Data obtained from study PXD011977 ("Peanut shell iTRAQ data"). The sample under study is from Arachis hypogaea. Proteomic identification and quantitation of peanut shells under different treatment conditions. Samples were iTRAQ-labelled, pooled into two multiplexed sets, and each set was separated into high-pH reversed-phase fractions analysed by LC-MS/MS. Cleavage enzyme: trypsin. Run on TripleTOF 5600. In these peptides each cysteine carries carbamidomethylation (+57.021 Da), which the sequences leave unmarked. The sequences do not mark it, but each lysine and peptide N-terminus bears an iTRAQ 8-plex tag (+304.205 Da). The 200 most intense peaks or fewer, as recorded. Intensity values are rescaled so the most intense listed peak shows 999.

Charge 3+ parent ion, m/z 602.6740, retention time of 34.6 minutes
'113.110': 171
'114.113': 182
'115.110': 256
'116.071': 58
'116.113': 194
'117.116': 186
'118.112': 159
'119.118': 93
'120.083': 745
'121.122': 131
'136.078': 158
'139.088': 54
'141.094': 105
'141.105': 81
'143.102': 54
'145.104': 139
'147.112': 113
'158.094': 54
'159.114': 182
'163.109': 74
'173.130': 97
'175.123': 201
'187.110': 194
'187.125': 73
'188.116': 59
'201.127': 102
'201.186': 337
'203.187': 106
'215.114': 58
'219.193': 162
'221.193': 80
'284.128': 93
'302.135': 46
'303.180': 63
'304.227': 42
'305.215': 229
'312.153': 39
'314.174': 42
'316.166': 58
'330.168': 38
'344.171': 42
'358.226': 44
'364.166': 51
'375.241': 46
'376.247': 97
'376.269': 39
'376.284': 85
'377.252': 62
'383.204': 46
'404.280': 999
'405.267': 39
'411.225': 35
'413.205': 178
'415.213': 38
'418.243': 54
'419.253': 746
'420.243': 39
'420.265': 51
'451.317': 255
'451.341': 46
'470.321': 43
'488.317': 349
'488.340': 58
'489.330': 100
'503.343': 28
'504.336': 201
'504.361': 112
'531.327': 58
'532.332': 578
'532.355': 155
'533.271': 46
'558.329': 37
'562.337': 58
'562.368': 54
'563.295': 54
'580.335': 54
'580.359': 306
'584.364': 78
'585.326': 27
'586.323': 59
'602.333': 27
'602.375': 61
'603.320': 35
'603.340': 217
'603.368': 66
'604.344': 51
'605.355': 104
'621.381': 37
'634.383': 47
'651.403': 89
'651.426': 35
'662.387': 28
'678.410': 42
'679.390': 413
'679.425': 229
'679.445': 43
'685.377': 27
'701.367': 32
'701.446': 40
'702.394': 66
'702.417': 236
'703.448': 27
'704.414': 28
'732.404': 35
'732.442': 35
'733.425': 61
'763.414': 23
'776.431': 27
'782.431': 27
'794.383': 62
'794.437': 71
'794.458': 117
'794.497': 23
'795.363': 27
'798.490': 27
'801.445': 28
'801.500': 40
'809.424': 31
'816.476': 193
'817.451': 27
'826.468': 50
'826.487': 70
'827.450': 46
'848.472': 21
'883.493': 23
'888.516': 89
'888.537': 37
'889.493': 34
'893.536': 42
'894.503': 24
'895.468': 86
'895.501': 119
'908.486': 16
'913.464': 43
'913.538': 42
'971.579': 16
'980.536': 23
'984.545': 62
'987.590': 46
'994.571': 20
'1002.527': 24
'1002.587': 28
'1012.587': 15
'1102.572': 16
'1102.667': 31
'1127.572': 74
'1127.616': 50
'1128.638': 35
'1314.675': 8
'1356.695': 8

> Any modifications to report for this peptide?
No reportable modification.

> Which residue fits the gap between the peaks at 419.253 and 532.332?
The residue matching the gap of 113.079 is leucine or isoleucine (L/I), residue mass 113.084.

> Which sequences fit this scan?
1) NLFFSVDVEK | confident

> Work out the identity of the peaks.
[(451.317, "y1"), (580.359, "y2"), (679.425, "y3"), (794.458, "y4"), (893.536, "y5"), (980.536, "y6"), (419.253, "b1"), (532.332, "b2"), (826.468, "b4"), (1012.587, "b6"), (1127.616, "b7"), (776.431, "y4-18"), (685.377, "y9-18(2+)"), (662.387, "b3-17"), (895.501, "b5-18"), (994.571, "b6-18"), (504.336, "a2"), (651.403, "a3"), (302.135, "int SVD"), (113.110, "tag reporter"), (114.113, "tag reporter"), (115.110, "tag reporter"), (116.113, "tag reporter"), (117.116, "tag reporter"), (118.112, "tag reporter"), (119.118, "tag reporter"), (121.122, "tag reporter")]
Apparently also in the isolation window: VPTVDVSVVDLTVR (3+), giving y4 488.317, y5 603.340, b4 701.446, y6 702.417, b5 816.476, y8 888.516